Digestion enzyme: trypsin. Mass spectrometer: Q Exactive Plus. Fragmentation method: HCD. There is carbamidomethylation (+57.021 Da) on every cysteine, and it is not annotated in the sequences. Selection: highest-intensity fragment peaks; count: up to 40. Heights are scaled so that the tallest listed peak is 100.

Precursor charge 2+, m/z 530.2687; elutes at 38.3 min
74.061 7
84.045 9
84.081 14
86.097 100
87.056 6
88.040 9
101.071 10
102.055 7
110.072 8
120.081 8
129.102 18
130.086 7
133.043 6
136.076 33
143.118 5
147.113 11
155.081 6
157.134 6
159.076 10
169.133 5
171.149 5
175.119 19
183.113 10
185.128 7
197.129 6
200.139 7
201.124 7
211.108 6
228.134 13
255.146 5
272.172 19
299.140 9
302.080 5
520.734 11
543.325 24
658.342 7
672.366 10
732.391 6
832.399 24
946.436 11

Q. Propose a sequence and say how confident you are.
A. INCEGTIPR - confident

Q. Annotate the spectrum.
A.
imm T: 74.061
imm E-H2O: 84.045
imm L/I: 86.097
imm N: 87.056
imm E: 102.055
imm C(cam): 133.043
internal GT: 159.076
y1+: 175.119
a2+: 200.139
b2-NH3+: 211.108
b2+: 228.134
y2-NH3+: 255.146
y2+: 272.172
y5+: 543.325
y6+: 672.366
y7+: 832.399
y8+: 946.436

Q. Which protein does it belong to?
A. Protocadherin Fat 1 (FAT1, Q14517), residues 572 to 580.

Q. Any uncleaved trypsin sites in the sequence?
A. Missed sites: 0.